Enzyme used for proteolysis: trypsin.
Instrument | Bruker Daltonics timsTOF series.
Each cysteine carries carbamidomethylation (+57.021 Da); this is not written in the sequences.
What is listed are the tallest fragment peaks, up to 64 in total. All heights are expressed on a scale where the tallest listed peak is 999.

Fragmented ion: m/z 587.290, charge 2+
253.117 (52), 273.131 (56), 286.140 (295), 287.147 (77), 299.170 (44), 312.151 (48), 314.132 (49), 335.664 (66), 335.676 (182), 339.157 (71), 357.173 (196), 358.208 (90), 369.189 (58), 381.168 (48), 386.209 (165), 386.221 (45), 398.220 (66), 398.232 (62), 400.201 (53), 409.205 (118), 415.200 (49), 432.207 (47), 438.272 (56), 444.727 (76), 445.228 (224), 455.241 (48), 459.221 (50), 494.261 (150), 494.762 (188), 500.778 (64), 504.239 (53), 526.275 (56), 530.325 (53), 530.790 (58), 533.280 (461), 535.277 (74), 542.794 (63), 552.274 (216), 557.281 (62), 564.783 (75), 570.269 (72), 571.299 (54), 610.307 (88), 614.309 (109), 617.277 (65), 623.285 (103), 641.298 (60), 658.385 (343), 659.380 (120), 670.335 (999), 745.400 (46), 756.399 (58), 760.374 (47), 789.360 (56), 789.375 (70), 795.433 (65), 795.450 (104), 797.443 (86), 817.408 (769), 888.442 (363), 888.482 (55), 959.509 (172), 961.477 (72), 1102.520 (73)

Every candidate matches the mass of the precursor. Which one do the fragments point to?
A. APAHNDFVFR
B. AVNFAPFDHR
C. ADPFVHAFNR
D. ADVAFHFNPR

Choice D, ADVAFHFNPR. Matched b and y ions by option: 0 for A, 1 for B, 1 for C and 13 for D.

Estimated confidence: very high
Matched peaks: [(286.140, "b3"), (312.151, "b6-H2O++"), (335.676, "y5++"), (357.173, "b4"), (369.189, "y3-NH3"), (386.209, "y3"), (409.205, "y6++"), (444.727, "y7++"), (455.241, "int. VAFH"), (494.261, "y8++"), (504.239, "b5"), (533.280, "y4"), (623.285, "b6-H2O"), (641.298, "b6"), (670.335, "y5"), (817.408, "y6"), (888.442, "y7"), (1102.520, "y9")]